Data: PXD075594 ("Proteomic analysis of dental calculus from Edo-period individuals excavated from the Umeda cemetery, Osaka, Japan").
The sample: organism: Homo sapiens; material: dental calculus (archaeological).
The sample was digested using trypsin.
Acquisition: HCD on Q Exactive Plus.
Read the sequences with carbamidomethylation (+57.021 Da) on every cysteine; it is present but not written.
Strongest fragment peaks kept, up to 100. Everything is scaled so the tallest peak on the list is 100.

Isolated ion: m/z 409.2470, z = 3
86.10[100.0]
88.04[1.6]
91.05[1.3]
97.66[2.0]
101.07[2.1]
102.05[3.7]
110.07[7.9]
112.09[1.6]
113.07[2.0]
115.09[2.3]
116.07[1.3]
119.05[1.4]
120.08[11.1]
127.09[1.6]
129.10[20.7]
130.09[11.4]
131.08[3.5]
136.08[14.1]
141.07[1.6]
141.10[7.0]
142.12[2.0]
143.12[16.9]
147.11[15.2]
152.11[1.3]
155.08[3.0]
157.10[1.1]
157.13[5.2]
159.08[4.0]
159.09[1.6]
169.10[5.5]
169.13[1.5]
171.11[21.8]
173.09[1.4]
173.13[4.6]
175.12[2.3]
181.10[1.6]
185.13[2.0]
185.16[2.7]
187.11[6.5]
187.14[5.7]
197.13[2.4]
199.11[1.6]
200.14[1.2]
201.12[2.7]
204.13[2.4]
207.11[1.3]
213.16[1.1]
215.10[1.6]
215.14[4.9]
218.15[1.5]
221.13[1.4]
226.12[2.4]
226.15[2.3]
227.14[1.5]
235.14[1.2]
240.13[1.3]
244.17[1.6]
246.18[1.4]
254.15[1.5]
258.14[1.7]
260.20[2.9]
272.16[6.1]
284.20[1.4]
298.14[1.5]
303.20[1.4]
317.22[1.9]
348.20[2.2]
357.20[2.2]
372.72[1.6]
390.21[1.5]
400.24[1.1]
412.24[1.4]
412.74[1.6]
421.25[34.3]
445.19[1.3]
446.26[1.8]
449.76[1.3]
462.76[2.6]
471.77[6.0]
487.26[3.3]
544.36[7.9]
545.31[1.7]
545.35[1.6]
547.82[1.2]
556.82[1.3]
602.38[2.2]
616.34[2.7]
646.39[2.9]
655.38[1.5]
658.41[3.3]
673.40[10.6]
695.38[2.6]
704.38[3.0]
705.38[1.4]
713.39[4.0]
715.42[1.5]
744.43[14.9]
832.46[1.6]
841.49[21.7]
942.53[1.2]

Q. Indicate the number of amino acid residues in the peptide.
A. Its length is 12 residues.

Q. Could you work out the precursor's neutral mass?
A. 1224.719 Da, which is the difference m/z − 1.00728 multiplied by 3.

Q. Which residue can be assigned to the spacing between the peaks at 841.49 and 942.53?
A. The step is 101.04; threonine (T) has residue mass 101.05 and matches it.

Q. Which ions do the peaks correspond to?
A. y1 at 147.11 | y2 at 218.15 | y3 at 317.22 | y5 at 544.36 | y6 at 673.40 | y7 at 744.43 | y7^2+ at 372.72 | y8 at 841.49 | y8^2+ at 421.25 | y9 at 942.53 | y9^2+ at 471.77 | y11^2+ at 556.82 | b2 at 171.11 | b3 at 284.20 | y1-H2O at 129.10 | y1-NH3 at 130.09 | y2-H2O at 200.14 | y2-NH3 at 201.12 | y6-H2O at 655.38 | y8-H2O^2+ at 412.24 | y9-H2O^2+ at 462.76 | y11-H2O^2+ at 547.82 | a2 at 143.12 | internal PA-CO at 141.10 | internal PA at 169.10 | internal TP-H2O at 181.10 | internal LT-CO at 187.14 | internal LT-H2O at 197.13 | internal TP at 199.11 | internal LT at 215.14 | internal GLT-H2O at 254.15 | internal GLT at 272.16 | internal PAE at 298.14 | Imm-L/I at 86.10 | Imm-E at 102.05 | Imm-R-NH3 at 112.09

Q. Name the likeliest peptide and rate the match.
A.
* LGLTPAEARVAK - confident

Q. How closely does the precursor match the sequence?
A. The expected m/z is 409.2470, making the error +0.1 ppm.

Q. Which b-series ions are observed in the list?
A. b2 and b3.